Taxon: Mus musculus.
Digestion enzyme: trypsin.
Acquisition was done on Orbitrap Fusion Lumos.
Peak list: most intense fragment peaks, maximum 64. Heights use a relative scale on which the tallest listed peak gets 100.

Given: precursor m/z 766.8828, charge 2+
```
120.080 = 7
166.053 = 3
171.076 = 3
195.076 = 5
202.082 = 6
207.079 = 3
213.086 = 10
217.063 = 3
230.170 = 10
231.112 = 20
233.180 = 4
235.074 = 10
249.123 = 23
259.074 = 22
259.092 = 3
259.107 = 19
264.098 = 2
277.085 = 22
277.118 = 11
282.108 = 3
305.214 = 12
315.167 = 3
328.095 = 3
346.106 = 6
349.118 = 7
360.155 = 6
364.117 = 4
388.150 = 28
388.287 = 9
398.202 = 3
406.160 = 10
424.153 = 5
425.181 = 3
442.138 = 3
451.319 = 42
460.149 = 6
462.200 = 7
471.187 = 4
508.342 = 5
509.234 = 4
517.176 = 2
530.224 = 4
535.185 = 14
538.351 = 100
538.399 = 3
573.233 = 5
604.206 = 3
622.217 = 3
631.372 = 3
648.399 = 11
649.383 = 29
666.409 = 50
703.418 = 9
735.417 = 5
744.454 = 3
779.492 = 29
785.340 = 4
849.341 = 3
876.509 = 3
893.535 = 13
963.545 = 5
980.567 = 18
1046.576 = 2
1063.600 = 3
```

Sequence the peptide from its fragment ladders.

The precursor at m/z 766.8828 with charge 2+ has a neutral mass of 1531.751 Da.

The y ladder begins at 19.018 (water plus a proton) and is read from the C-terminus:
y1 451.319: +432.301 = K(+304.21)
y2 538.351: +87.032 = S
y3 666.409: +128.058 = Q
y4 779.492: +113.083 = L/I
y5 893.535: +114.043 = N
y6 980.567: +87.032 = S
Last y -> MH+ (whole peptide): 552.19 = an unresolved gap

The b ions, taken from the N-terminus, build up from a proton (1.007):
b2 277.118: +276.111 = a gap, perhaps E + F
b3 406.160: +129.042 = E

The complement of y 980.567 lies 147.04 from b 406.160: M(+15.99)

Sequence with mass gaps: {276.111}EM(+15.99)SNLQSK(+304.21). Each L may be isoleucine.

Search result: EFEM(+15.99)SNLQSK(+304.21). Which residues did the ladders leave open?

EF accounts for the 276.111 gap (calc. 276.111).
The whole peptide comes to 1531.751 Da, against 1531.751 measured.

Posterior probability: 99%
Assigned peaks:
ion	m/z
y(2)	538.351
y(3)	666.409
y(1)	451.319
y(4)	779.492
y(3)-NH3	649.383
b(3)-H2O	388.150
a(2)	249.123
int. EM(+15.99)-H2O	259.074
int. EM(+15.99)	277.085
b(2)-H2O	259.107
y(6)	980.567
b(4)-H2O	535.185
y(5)	893.535
intact tag	305.214
y(3)-H2O	648.399
b(2)	277.118
b(3)	406.160
int. M(+15.99)S	235.074
int. M(+15.99)SN	349.118
int. M(+15.99)SNL	462.200
F immonium	120.080
int. SN	202.082
int. EM(+15.99)S-H2O	346.106
int. FEM(+15.99)	424.153
y(6)-NH3	963.545
int. EM(+15.99)S	364.117
b(7)-H2O	849.341
y(7)-CH4SO	1063.600
b(5)-H2O	622.217
int. SNL	315.167
int. M(+15.99)S-CO	207.079
y(5)-NH3	876.509
int. M(+15.99)S-H2O	217.063